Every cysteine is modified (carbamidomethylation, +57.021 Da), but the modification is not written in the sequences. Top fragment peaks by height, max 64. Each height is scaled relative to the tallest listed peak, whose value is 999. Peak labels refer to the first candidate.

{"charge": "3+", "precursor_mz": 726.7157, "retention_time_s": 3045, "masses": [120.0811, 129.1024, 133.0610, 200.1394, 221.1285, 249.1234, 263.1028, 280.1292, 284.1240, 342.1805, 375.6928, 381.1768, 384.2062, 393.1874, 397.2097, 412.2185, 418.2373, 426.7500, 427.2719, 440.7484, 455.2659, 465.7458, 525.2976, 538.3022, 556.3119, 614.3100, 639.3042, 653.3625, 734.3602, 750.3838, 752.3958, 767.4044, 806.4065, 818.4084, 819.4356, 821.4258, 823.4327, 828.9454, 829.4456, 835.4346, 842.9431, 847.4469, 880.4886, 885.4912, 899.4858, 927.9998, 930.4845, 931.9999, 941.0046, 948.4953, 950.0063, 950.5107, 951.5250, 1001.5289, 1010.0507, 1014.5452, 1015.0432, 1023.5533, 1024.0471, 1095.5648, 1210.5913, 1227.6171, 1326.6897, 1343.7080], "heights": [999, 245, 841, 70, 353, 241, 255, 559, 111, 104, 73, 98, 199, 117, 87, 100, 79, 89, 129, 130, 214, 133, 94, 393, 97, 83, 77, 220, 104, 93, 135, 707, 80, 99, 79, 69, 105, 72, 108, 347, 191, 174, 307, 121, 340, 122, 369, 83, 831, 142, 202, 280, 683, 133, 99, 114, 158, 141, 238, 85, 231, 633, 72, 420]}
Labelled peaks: 133.0610 y1 +N, 280.1292 y2 +F, 381.1768 y3 +T, 835.4346 y7, 1227.6171 y11, 614.3100 y11 2+, 412.2185 b4, 525.2976 b5 +L, 653.3625 b6 +Q, 767.4044 b7 +N, 384.2062 b7 2+, 880.4886 b8 +L, 440.7484 b8 2+, 951.5250 b9 +A, 1343.7080 b13, 842.9431 b16 2+ +PPF, 899.4858 b17 2+ +I, 950.0063 b18 2+ +T, 1023.5533 b19 2+ +F, 263.1028 y2-NH3, 818.4084 y7-NH3, 1210.5913 y11-NH3, 750.3838 b7-NH3, 375.6928 b7-NH3 2+, 1326.6897 b13-NH3, 941.0046 b18-H2O 2+, 1014.5452 b19-H2O 2+, 221.1285 internal TF-CO, 249.1234 internal TF, 284.1240 internal PAD, 342.1805 internal PPF, 393.1874 internal PGTH, 397.2097 internal PADL, 455.2659 internal PPFI, 556.3119 internal PPFIT, 120.0811 immonium F, 950.5107 b18 2+ 13C, 1015.0432 b19-H2O 2+ 13C, 1024.0471 b19 2+ 13C
Suggested sequence: KPADLQNLAPGTHPPFITFN, 99%
Molecular formula: C101H152N26O28
Matched intensity: 77%
Bond coverage: 11 of 19
Residues the ladder does not order: K1-D4, P10-H13, P14-F16

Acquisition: The sample was obtained from Homo sapiens. The technique used to fragment the peptides was HCD.